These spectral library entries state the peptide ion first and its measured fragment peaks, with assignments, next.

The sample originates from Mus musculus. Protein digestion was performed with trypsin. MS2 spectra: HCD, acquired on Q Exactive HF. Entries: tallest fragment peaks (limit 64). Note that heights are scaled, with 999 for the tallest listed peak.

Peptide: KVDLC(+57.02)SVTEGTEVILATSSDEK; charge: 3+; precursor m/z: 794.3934
120.081	466	?
129.102	644	y1-H2O
130.065	137	?
130.086	174	y1-NH3
133.043	128	immonium C(cam)
136.075	390	?
141.065	58	?
147.112	331	y1
157.133	69	int LA-CO
159.091	82	?
175.118	208	?
177.102	57	?
183.112	140	int VT-H2O
185.127	64	int LA
185.165	156	int VI-CO
187.071	62	int EG
199.180	174	int IL-CO
201.123	242	int VT
203.102	56	?
205.097	58	?
213.086	132	?
213.159	134	int VI
227.175	64	int IL
229.117	169	int DL
231.096	204	y4-NH3²⁺
240.134	60	?
258.143	208	y2-H2O
270.107	191	int TEG-H2O
276.155	360	y2
288.117	64	int TEG
304.969	203	?
371.153	143	?
391.185	63	y3
456.279	68	b4
478.213	281	y4
565.244	396	y5
586.784	147	b11-H2O²⁺
587.278	77	b11-NH3²⁺
616.313	69	b5
651.301	325	b12-H2O²⁺
666.290	686	y6
719.318	145	y7-H2O
737.329	999	y7
802.414	363	b7
803.406	63	?
804.408	68	?
832.401	76	y8-H2O
850.412	929	y8
857.502	61	?
885.442	137	b8-H2O
893.454	80	?
903.460	205	b8
963.496	480	y9
1005.462	146	?
1032.496	182	b9
1062.562	219	y10
1089.520	145	b10
1172.557	138	b11-H2O
1190.557	146	b11
1192.597	55	?
1301.591	64	b12-H2O
1319.603	500	b12
1418.684	295	b13
1419.656	80	?
Chance of being right: 99%

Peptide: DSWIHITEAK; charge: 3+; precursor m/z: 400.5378
120.081	634	?
127.050	286	?
129.065	95	?
129.102	891	y1-H2O
130.050	346	?
130.065	157	?
130.086	607	y1-NH3
132.080	153	?
136.076	216	?
143.118	99	?
145.060	175	?
147.112	685	y1
155.081	71	?
158.092	99	?
159.077	66	?
159.091	779	immonium W
159.112	239	?
166.061	110	?
166.097	100	?
167.081	97	?
170.060	164	?
173.055	999	?
175.071	320	a2
175.118	631	?
183.112	148	?
185.091	213	?
187.086	232	?
187.107	204	?
197.128	204	?
200.140	59	y2-H2O
201.123	369	y2-NH3
203.067	55	b2
213.087	180	?
213.123	59	?
214.100	204	?
215.138	95	?
216.097	126	?
218.149	471	y2
222.885	106	?
223.154	185	?
231.059	159	?
246.124	61	?
251.149	445	?
255.147	108	?
270.073	88	?
272.175	230	?
284.102	159	?
288.082	671	?
288.203	136	?
294.177	117	?
303.213	149	?
345.223	199	?
349.694	274	y6²⁺
351.202	215	?
382.137	102	?
418.993	158	?
446.271	165	?
448.238	286	y4
450.268	173	?
552.279	55	?
557.303	175	?
561.321	240	y5
587.327	148	?
698.380	162	y6
Chance of being right: 99%

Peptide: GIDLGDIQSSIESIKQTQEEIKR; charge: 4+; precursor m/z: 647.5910
120.081	432	?
129.102	335	?
130.086	50	?
136.075	294	?
143.118	999	a2
147.112	132	?
159.091	144	?
169.060	52	?
171.112	365	b2
173.128	199	?
175.118	336	y1
183.113	53	?
187.144	64	?
197.129	58	?
199.180	489	?
201.123	751	?
211.144	47	?
215.138	69	?
223.155	48	?
227.174	200	?
229.118	254	?
242.149	125	?
251.149	56	?
269.160	140	?
272.169	143	?
283.105	47	?
283.141	46	?
286.138	607	b3
304.959	48	?
304.990	46	?
312.155	54	?
343.159	44	?
371.230	50	?
401.165	122	int DLGD
440.257	136	?
481.754	75	?
534.231	149	?
537.313	451	?
538.316	579	?
545.337	46	y4
629.671	53	?
674.378	47	y5
680.379	67	y11²⁺
707.409	60	?
708.420	62	?
744.900	52	y12²⁺
759.422	132	?
844.949	62	y14²⁺
878.429	56	?
879.427	63	?
888.479	174	y15²⁺
903.484	140	y7
906.487	233	?
943.988	176	y16-NH3²⁺
944.476	145	?
952.502	139	y16²⁺
961.491	265	?
1015.475	47	?
1016.458	75	?
1031.542	175	y8
1069.557	353	?
1095.062	53	y19²⁺
1159.649	62	?
1160.636	54	?
Chance of being right: 99%

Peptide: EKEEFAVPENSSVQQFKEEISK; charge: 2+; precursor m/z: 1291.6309
120.081	37	immonium F
129.102	154	y1-H2O
138.055	39	?
147.113	47	y1
163.520	26	?
175.119	203	?
234.144	34	y2
240.133	140	b2-H2O
249.122	32	?
258.144	123	b2
259.091	41	int EE
304.968	136	?
319.485	26	?
338.183	30	?
369.176	61	b3-H2O
387.190	44	b3
388.146	55	?
428.283	40	?
476.268	47	y4
477.196	53	int EEFA
498.217	51	b4-H2O
503.276	32	?
516.237	37	b4
576.266	33	?
605.302	39	y5
645.284	48	b5-H2O
660.272	32	?
688.334	32	?
716.327	155	b6-H2O
787.391	42	?
805.406	140	a7
815.390	173	b7-H2O
833.402	275	b7
1048.489	32	?
1089.555	44	y19-H2O²⁺
1188.646	654	?
1255.098	30	?
1274.563	41	?
1403.641	63	?
1409.718	38	y12
1422.717	29	?
1479.642	32	?
1516.715	133	?
1705.787	40	?
1723.794	37	?
1731.826	103	y15-H2O
1732.852	63	y15-NH3
1749.865	999	y15
1848.938	63	y16
1849.891	103	b16
1919.962	45	y17
Chance of being right: 99%

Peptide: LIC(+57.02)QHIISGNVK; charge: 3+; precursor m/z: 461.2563
120.080	134	?
127.086	38	?
129.102	536	y1-H2O
130.086	352	y1-NH3
131.118	73	?
133.042	168	immonium C(cam)
136.075	75	?
147.112	452	y1
155.081	72	?
159.092	34	?
173.128	107	int IS-CO
175.118	135	?
178.064	274	?
178.133	36	?
181.060	87	?
186.124	37	?
199.180	999	a2
201.123	86	int IS
221.103	76	?
223.155	153	int HI-CO
227.175	110	b2
246.180	158	y2
248.112	64	?
249.098	140	?
251.149	153	int HI
259.103	94	int SGN
266.123	91	int QH
271.085	35	?
274.121	92	int IC(+57.02)
289.095	173	int C(+57.02)Q
304.966	77	?
346.224	36	?
356.198	76	?
358.170	98	int SGNV
359.026	248	?
372.187	63	int ISGN
379.206	35	int QHI
398.161	35	?
408.143	93	?
409.127	85	?
417.244	100	y4
426.154	456	int C(+57.02)QH
429.088	40	?
434.255	166	y8²⁺
489.279	77	y9-H2O²⁺
489.773	68	y9-NH3²⁺
504.276	444	y5
511.242	119	?
522.213	35	?
539.236	252	int IC(+57.02)QH
569.787	80	y10-NH3²⁺
574.330	75	?
578.298	194	y10²⁺
608.324	36	?
617.359	583	y6
624.324	107	a5
634.844	67	y11²⁺
652.323	248	b5
656.374	72	?
721.401	155	?
730.443	313	y7
765.408	68	b6
867.498	270	y8
910.419	149	?
Chance of being right: 99%